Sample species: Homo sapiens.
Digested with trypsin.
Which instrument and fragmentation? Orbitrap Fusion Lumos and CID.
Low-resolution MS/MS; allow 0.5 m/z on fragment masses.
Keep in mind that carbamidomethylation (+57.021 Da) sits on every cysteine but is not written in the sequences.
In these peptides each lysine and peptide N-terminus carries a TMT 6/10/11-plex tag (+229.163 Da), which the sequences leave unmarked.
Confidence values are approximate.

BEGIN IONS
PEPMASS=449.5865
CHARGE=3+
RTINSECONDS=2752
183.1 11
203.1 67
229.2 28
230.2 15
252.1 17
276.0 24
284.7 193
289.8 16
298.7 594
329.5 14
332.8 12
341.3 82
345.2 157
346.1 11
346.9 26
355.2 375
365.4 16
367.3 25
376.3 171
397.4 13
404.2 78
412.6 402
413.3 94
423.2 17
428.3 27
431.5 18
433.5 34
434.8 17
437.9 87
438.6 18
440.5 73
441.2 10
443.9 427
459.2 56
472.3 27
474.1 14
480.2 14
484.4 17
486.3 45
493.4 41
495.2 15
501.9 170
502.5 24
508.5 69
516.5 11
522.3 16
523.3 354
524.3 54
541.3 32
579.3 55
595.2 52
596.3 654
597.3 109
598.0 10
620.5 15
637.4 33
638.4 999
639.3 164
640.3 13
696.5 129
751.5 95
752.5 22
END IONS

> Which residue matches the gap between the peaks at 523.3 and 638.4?
Spacing 115.1 -> aspartate (D), residue mass 115.0.

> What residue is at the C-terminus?
Lysine, written K.

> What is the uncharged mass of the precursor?
1345.738 Da, calculated as (m/z − 1.00728) × 3.

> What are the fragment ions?
y1 (376.3), y2 (523.3), y3 (638.4), y4 (751.5), y6++ (501.9), b1 (345.2), b2 (459.2), b3 (596.3), b3++ (298.7), b4++ (355.2), b5++ (412.6), b6++ (486.3), y4-H2O++ (367.3), b3-NH3 (579.3), p-H2O+++ (443.9), y2 13C (524.3), b3 13C (597.3), y3 13C (639.3), y4 13C (752.5)

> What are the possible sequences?
  DNHIDFK (99%)